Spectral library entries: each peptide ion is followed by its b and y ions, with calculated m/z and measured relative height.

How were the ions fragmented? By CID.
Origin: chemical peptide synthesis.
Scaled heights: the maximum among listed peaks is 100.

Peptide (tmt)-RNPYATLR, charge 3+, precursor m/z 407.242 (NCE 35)
175.119 39 y1
193.639 38 b1^2+
195.129 2 y3^2+
230.648 7 y4^2+
250.661 65 b2^2+
288.203 6 y2
299.187 5 b3^2+
360.706 18 y6^2+
380.719 20 b4^2+
386.271 85 b1
389.251 41 y3
416.237 16 b5^2+
417.727 6 y7^2+
460.288 100 y4
466.761 95 b6^2+
500.314 8 b2
523.303 83 b7^2+
623.351 12 y5
720.404 42 y6
834.447 4 y7
932.515 5 b6

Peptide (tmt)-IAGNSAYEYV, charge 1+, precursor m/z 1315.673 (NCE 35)
414.291 4 b2
471.313 3 b3
585.356 12 b4
644.293 4 y5
672.388 15 b5
743.425 30 b6
906.488 41 b7
973.426 2 y9
1035.531 100 b8
1198.594 76 b9

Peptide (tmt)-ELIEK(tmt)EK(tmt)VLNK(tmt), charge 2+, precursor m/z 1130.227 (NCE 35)
359.213 9 b1
376.276 10 y1
472.297 18 b2
490.319 20 y2
530.368 2 y5^2+
585.381 13 b3
600.866 2 b6^2+
603.403 23 y3
702.471 16 y4
714.424 20 b4
773.518 63 y7^2+
779.495 14 b7^2+
829.029 33 b8^2+
838.040 17 y8^2+
885.571 26 b9^2+
894.582 17 y9^2+
942.592 85 b10^2+
951.124 100 y10^2+
1059.729 49 y5
1071.681 24 b5
1188.772 27 y6
1200.724 43 b6
1546.030 25 y7
1557.982 23 b7
1657.050 32 b8
1675.072 18 y8
1770.134 22 b9
1788.156 10 y9
1884.177 16 b10
1901.240 10 y10

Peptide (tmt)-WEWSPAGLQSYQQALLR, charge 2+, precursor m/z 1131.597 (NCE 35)
401.287 1 y3
416.250 12 b1
472.324 3 y4
545.292 43 b2
600.383 3 y5
728.441 5 y6
731.371 32 b3
818.403 52 b4
891.505 7 y7
915.456 2 b5
978.537 17 y8
986.493 13 b6
1043.515 12 b7
1106.595 14 y9
1156.599 13 b8
1219.679 7 y10
1276.701 22 y11
1284.657 13 b9
1347.738 7 y12
1371.689 4 b10
1444.791 100 y13
1531.823 44 y14
1534.753 5 b11
1662.811 4 b12
1717.902 31 y15
1790.870 3 b13
1846.945 15 y16
1861.907 2 b14
1974.991 3 b15

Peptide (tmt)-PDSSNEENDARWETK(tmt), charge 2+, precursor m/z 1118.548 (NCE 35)
376.276 2 y1
442.250 21 b2
477.323 6 y2
529.282 2 b3
606.366 3 y3
616.314 3 b4
624.830 1 y8^2+
689.352 5 y9^2+
722.829 1 b11^2+
730.357 7 b5
792.445 10 y4
815.868 1 b12^2+
854.410 1 y12^2+
859.399 14 b6
880.390 11 b13^2+
897.926 75 y13^2+
930.914 3 b14^2+
948.546 4 y5
988.442 12 b7
1019.584 100 y6
1102.485 4 b8
1134.610 3 y7
1217.512 76 b9
1248.653 9 y8
1288.549 2 b10
1377.696 8 y9
1444.650 4 b11
1506.739 2 y10
1620.781 2 y11
1630.729 1 b12
1707.814 3 y12
1759.772 5 b13
1794.846 17 y13
1860.820 2 b14
1909.873 1 y14

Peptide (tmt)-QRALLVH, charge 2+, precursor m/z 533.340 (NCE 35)
156.077 17 y1
255.145 10 y2
349.729 4 b4^2+
354.729 1 y6^2+
358.229 5 b1
368.229 3 y3
406.271 26 b5^2+
455.805 89 b6^2+
481.313 5 y4
514.330 7 b2
552.350 3 y5
585.367 1 b3
698.451 7 b4
708.452 4 y6
811.535 21 b5
910.604 100 b6

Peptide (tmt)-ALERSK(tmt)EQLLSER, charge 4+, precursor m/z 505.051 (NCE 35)
175.119 23 y1
301.207 4 b1
350.221 9 b4^2+
373.214 6 y6^2+
381.913 4 b6^3+
391.194 15 y3
393.737 4 b5^2+
414.291 11 b2
424.927 83 b7^3+
467.614 19 b8^3+
535.304 2 y11^3+
543.003 2 b10^3+
543.334 55 b3
572.366 38 b6^2+
615.028 100 b12^3+
617.362 15 y5
636.887 4 b7^2+
659.880 17 y9^2+
745.420 19 y6
757.459 2 b9^2+
857.517 2 b11^2+
874.463 2 y7

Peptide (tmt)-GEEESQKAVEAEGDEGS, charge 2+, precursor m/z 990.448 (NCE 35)
464.162 5 y5
546.246 1 y11^2+
593.205 8 y6
594.309 2 b9^2+
610.276 1 y12^2+
664.242 13 y7
674.319 3 b4
694.349 2 b11^2+
758.870 6 b12^2+
782.834 2 y15^2+
787.381 3 b13^2+
793.285 16 y8
844.894 14 b14^2+
847.355 2 y16^2+
889.410 3 b6
892.353 6 y9
909.416 20 b15^2+
937.926 100 b16^2+
963.390 8 y10
1017.505 10 b7
1088.542 3 b8
1187.611 23 b9
1219.544 2 y12
1316.653 21 b10
1387.690 14 b11
1516.733 17 b12
1573.754 2 b13
1688.781 1 b14

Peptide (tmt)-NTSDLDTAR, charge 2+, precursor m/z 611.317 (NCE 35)
175.119 5 y1
246.156 2 y2
344.213 7 b1
345.674 1 y6^2+
347.204 74 y3
445.261 7 b2
462.231 3 y4
532.293 4 b3
575.315 82 y5
647.320 95 b4
690.342 2 y6
760.404 9 b5
777.374 7 y7
875.431 100 b6
878.421 10 y8
976.478 8 b7
1047.516 10 b8

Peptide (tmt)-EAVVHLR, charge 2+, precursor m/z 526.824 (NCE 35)
175.119 37 y1
262.669 1 y4^2+
288.203 11 y2
312.203 2 y5^2+
347.722 3 y6^2+
359.213 27 b1
383.226 100 b5^2+
425.262 15 y3
430.250 35 b2
439.768 26 b6^2+
529.318 12 b3
623.399 16 y5
628.387 89 b4
694.436 52 y6
765.446 68 b5
878.530 36 b6